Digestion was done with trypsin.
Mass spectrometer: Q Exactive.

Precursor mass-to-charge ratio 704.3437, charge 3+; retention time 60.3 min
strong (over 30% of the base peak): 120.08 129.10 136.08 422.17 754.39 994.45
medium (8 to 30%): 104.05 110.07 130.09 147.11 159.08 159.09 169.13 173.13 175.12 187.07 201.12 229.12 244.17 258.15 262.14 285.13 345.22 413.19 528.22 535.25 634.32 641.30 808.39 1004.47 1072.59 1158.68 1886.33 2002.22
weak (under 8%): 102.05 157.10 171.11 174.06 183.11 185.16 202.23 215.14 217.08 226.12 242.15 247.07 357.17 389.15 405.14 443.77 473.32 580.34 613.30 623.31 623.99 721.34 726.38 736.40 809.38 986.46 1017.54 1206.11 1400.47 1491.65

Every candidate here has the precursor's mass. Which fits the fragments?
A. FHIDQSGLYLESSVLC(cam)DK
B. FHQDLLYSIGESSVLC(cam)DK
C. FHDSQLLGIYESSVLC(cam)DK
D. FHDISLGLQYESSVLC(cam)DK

Choose B, FHQDLLYSIGESSVLC(cam)DK. b and y ions matched to peaks: 9 for A, 14 for B, 8 for C and 8 for D.

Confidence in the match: 0.99
Interpreted peaks:
| m/z | ion |
|---|---|
| 102.05 | immonium E |
| 110.07 | immonium H |
| 120.08 | immonium F |
| 129.10 | y1-H2O+ |
| 130.09 | y1-NH3+ |
| 136.08 | immonium Y |
| 147.11 | y1+ |
| 159.08 | int(GE-CO) |
| 171.11 | int(IG) |
| 173.13 | int(SI-CO) |
| 183.11 | int(SI-H2O) |
| 187.07 | int(GE) |
| 201.12 | int(SI) |
| 217.08 | int(ES) |
| 229.12 | int(DL) |
| 258.15 | int(SIG) |
| 262.14 | y2+ |
| 285.13 | b2+ |
| 357.17 | int(QDL) |
| 389.15 | int(LC(cam)D) |
| 405.14 | y3-NH3+ |
| 413.19 | b3+ |
| 422.17 | y3+ |
| 528.22 | b4+ |
| 535.25 | y4+ |
| 613.30 | a5+ |
| 634.32 | y5+ |
| 641.30 | b5+ |
| 721.34 | y6+ |
| 754.39 | b6+ |
| 808.39 | y7+ |
| 986.46 | b8-H2O+ |
| 994.45 | y9+ |
| 1004.47 | b8+ |